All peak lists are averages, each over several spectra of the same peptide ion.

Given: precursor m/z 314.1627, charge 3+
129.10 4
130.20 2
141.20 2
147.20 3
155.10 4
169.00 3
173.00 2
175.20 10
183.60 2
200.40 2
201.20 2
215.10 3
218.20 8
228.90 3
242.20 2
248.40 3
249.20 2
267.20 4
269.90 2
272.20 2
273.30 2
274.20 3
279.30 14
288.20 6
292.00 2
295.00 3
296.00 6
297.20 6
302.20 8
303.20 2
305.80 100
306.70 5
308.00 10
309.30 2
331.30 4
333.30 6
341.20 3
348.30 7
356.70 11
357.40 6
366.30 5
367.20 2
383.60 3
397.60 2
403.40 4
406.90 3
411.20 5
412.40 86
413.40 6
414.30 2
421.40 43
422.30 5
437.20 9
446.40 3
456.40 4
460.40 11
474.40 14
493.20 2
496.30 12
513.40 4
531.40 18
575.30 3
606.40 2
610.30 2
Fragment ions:
y1: 147.20
y2: 218.20
y5-18^2: 279.30
b5^2: 305.80
y3: 331.30
y6^2: 356.70
b3: 366.30
b3 13C: 367.20
y7-18^2: 412.40
y7^2: 421.40
y4: 446.40
y5: 575.30
b5: 610.30
Candidate peptides: {"VEHEDIAK": 0.99}
Monoisotopic mass: 939.4662 Da
Explained intensity: 55%
Bonds covered: 7 of 7

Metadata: Sample source (organism): Escherichia coli. How were the ions fragmented? By CID. Expect fragment mass errors of up to 0.5 m/z.